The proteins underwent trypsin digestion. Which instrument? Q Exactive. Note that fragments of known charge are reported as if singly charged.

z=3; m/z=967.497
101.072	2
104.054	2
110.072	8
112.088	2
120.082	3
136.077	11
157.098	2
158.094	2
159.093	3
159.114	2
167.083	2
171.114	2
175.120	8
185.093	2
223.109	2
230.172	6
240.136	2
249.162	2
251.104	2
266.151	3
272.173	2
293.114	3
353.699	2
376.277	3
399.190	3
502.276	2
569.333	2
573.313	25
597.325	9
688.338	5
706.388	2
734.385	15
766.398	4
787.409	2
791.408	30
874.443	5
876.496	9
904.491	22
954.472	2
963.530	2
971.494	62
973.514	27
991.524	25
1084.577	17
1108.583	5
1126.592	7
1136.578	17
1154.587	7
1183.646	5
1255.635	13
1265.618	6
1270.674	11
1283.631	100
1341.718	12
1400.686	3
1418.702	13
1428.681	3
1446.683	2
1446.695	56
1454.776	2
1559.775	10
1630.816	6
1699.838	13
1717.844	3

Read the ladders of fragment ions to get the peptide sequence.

Given a precursor m/z of 967.497 and a charge of 3+, the neutral mass equals 2899.469 Da.

y series, C-terminal end first, starting from the mass of water plus a proton (19.018):
y1 175.120: +156.102 = R
y(n) 502.276: +327.156 = a gap that this step does not resolve
y(n) 573.313: +71.037 = A
y(n) 688.338: +115.025 = D
y(n) 787.409: +99.071 = V
y(n) 874.443: +87.034 = S
y(n) 971.494: +97.051 = P
y(n) 1084.577: +113.083 = L/I
y(n) 1183.646: +99.069 = V
y(n) 1270.674: +87.028 = S
y(n) 1341.718: +71.044 = A
From the final y ion to the full peptide (MH+): 1558.76 = a gap that this step does not resolve

From the N-terminus, the b series, with one proton (1.007) as its origin:
b(n) 597.325: +596.318 = a gap that this step does not resolve
b(n) 734.385: +137.060 = H
b(n) 791.408: +57.023 = G
b(n) 904.491: +113.083 = L/I
b(n) 991.524: +87.033 = S
b(n) 1154.587: +163.063 = Y
b(n) 1283.631: +129.044 = E
b(n) 1446.695: +163.064 = Y
b(n) 1559.775: +113.080 = L/I
b(n) 1630.816: +71.041 = A
b(n) 1717.844: +87.028 = S

The steps fix (596.318 Da)HGLSYEYLASVLPSVDA(327.156 Da)R, where a mass stands for residues that they leave open. L stands for leucine or isoleucine, which have the same mass.

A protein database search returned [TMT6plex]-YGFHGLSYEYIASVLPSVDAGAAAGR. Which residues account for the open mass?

[TMT6plex]-YGF accounts for the 596.318 gap (calc. 596.316).
GAAAG accounts for the 327.156 gap (calc. 327.154).
Whole peptide: calculated 2899.471 Da, measured 2899.469.

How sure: 99%
Fragment annotation: immonium H 110.072, immonium R-NH3 112.088, immonium F 120.082, immonium Y 136.077, int(PS-CO) 157.098, y(1)-NH3 158.094, int(PS-H2O) 167.083, int(GL) 171.114, y(1) 175.120, int(PS) 185.093, int(SY-CO) 223.109, intact tag 230.172, int(SY) 251.104, int(YE) 293.114, int(PSVD) 399.190, y(6) 502.276, a(3) 569.333, y(7) 573.313, b(3) 597.325, y(8) 688.338, a(4) 706.388, b(4) 734.385, y(9) 787.409, b(5) 791.408, y(10) 874.443, a(6) 876.496, b(6) 904.491, y(11)-NH3 954.472, a(7) 963.530, y(11) 971.494, b(7)-H2O 973.514, b(7) 991.524, y(12) 1084.577, a(8) 1126.592, b(8)-H2O 1136.578, b(8) 1154.587, y(13) 1183.646, a(9) 1255.635, b(9)-H2O 1265.618, y(14) 1270.674, b(9) 1283.631, y(15) 1341.718, a(10) 1418.702, b(10)-H2O 1428.681, b(10) 1446.695, b(11) 1559.775, b(12) 1630.816, b(13)-H2O 1699.838, b(13) 1717.844